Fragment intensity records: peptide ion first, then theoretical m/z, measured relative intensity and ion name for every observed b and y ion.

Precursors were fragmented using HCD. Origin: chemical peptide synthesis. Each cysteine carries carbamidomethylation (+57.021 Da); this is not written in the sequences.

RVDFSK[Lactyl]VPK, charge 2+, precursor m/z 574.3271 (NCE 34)
```
147.113   0.19 y1+;
244.166   1.00 y2+;
256.177   0.01 b2+;
343.234   0.03 y3+;
371.204   0.11 b3+;
403.214   0.02 b6++;
501.274   0.01 b8++;
518.272   0.05 b4+;
605.304   0.08 b5+;
805.420   0.65 b6+;
892.477   0.01 y7+;
904.489   0.74 b7+;
991.546   0.01 y8+
```

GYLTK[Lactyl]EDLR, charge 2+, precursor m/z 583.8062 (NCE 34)
```
175.119   0.13 y1+;
221.092   0.32 b2+;
288.203   0.61 y2+;
334.176   0.06 b3+;
366.698   0.03 y5++;
403.230   0.09 y3+;
417.222   0.09 y6++;
435.224   0.03 b4+;
473.764   0.03 y7++;
496.750   0.01 b8++;
532.273   0.24 y4+;
732.389   0.44 y5+;
833.436   1.00 y6+;
946.520   0.46 y7+
```

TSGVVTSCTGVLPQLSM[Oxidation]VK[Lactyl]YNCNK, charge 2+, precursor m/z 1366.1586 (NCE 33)
```
189.087   0.15 b2+;
246.108   0.51 b3+;
261.156   0.42 y2+;
345.177   1.00 b4+;
444.245   0.68 b5+;
545.293   0.31 b6+
```

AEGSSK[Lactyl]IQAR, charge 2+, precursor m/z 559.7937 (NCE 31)
```
175.119   1.00 y1+;
201.087   0.47 b2+;
246.156   0.24 y2+;
258.108   0.19 b3+;
344.211   0.15 y5++;
345.140   0.04 b4+;
374.215   0.45 y3+;
387.727   0.04 y6++;
431.243   0.04 y7++;
437.219   0.03 b8++;
459.754   0.02 y8++;
487.299   0.54 y4+;
632.289   0.01 b6+;
687.415   0.15 y5+;
745.373   0.01 b7+;
774.447   0.36 y6+;
861.479   0.08 y7+;
918.500   0.73 y8+
```

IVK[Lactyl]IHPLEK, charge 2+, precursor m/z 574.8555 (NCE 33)
```
147.113   0.27 y1+;
213.160   0.18 b2+;
276.155   0.16 y2+;
389.239   0.07 y3+;
413.276   0.43 b3+;
468.779   0.31 y7++;
486.292   0.94 y4+;
518.313   0.34 y8++;
526.360   0.06 b4+;
623.351   0.32 y5+;
663.419   0.11 b5+;
736.435   0.44 y6+;
760.472   0.03 b6+;
873.556   0.04 b7+;
936.551   1.00 y7+;
1002.598   0.03 b8+;
1035.620   0.24 y8+
```

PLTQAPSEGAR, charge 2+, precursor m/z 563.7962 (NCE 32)
```
175.119   0.86 y1+;
211.144   0.60 b2+;
260.130   0.04 y5++;
303.178   0.11 y3+;
312.192   0.18 b3+;
432.220   0.10 y4+;
440.250   0.29 b4+;
511.287   0.14 b5+;
515.270   0.14 y10++;
608.340   0.07 b6+;
616.305   0.41 y6+;
687.342   1.00 y7+;
815.401   0.30 y8+;
916.448   0.73 y9+;
1029.532   0.04 y10+
```

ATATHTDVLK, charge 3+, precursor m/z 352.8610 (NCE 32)
```
147.113   1.00 y1+;
173.092   0.71 b2+;
237.650   0.02 y4++;
244.129   0.05 b3+;
260.197   0.22 y2+;
292.145   0.07 b6++;
345.177   0.21 b4+;
356.703   0.63 y6++;
359.265   0.13 y3+;
407.227   0.71 y7++;
442.745   0.54 y8++;
474.292   0.15 y4+;
482.236   0.03 b5+;
493.269   0.41 y9++;
575.340   0.39 y5+;
583.283   0.01 b6+;
698.310   0.04 b7+;
712.399   0.32 y6+;
813.446   0.15 y7+;
884.484   0.01 y8+
```

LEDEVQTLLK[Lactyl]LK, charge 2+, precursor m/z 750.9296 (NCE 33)
```
147.113   0.35 y1+;
243.134   0.24 b2+;
260.197   0.06 y2+;
358.161   0.09 b3+;
460.313   0.05 y3+;
487.203   0.05 b4+;
573.397   0.06 y4+;
787.529   0.08 y6+;
815.378   0.68 b7+;
915.587   0.08 y7+;
928.462   1.00 b8+
```

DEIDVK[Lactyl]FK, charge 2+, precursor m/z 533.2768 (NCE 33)
```
147.113   0.31 y1+;
245.077   0.83 b2+;
294.181   0.31 y2+;
358.161   0.03 b3+;
473.188   0.05 b4+;
494.297   0.61 y3+;
593.366   0.40 y4+;
708.393   1.00 y5+;
821.477   0.62 y6+
```

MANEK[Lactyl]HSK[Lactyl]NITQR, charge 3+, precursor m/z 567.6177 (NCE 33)
```
175.119   0.26 y1+;
203.085   0.34 b2+;
303.178   0.09 y2+;
317.128   0.05 b3+;
404.225   0.44 y3+;
517.309   0.13 y4+;
528.283   0.42 y8++;
535.750   0.02 b8++;
628.341   0.44 y9++;
631.352   0.39 y5+;
692.863   0.19 y10++;
749.884   0.77 y11++;
785.403   1.00 y12++;
831.468   0.27 y6+;
870.377   0.02 b7+;
918.500   0.94 y7+;
1055.559   0.68 y8+;
1255.675   0.10 y9+;
1384.718   0.02 y10+
```

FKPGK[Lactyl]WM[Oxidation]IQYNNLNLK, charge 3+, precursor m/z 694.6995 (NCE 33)
```
147.113   0.20 y1+;
260.197   0.19 y2+;
276.171   0.62 b2+;
374.240   0.36 y3+;
430.245   0.03 b4+;
482.241   0.06 b7++;
487.324   0.17 y4+;
601.367   0.19 y5+;
630.361   0.06 b5+;
715.410   0.50 y6+;
816.440   0.08 b6+;
826.927   0.03 y12++;
855.438   0.02 y13++;
878.473   1.00 y7+;
903.964   0.31 y14++;
963.476   0.13 b7+;
1006.532   0.42 y8+;
1076.560   0.09 b8+;
1119.616   0.30 y9+;
1204.618   0.06 b9+;
1266.651   0.07 y10+;
1452.730   0.06 y11+
```

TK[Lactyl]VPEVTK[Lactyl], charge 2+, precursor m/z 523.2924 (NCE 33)
```
302.171   0.74 b2+;
363.705   0.33 b6++;
401.239   0.20 b3+;
498.292   0.21 b4+;
627.335   1.00 b5+;
645.345   0.55 y5+;
726.403   0.88 b6+;
744.414   0.71 y6+
```

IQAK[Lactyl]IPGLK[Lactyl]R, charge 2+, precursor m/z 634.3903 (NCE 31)
```
175.119   0.53 y1+;
242.150   0.35 b2+;
313.187   0.22 b3+;
321.700   0.05 y5++;
375.235   0.18 y2+;
378.242   0.01 y6++;
488.319   0.04 y3+;
513.303   0.15 b4+;
513.819   0.01 y8++;
545.341   0.01 y4+;
577.848   0.06 y9++;
626.387   0.07 b5+;
642.393   1.00 y5+;
755.477   0.21 y6+;
780.461   0.01 b7+;
955.594   0.19 y7+;
1026.631   0.69 y8+;
1154.689   0.03 y9+
```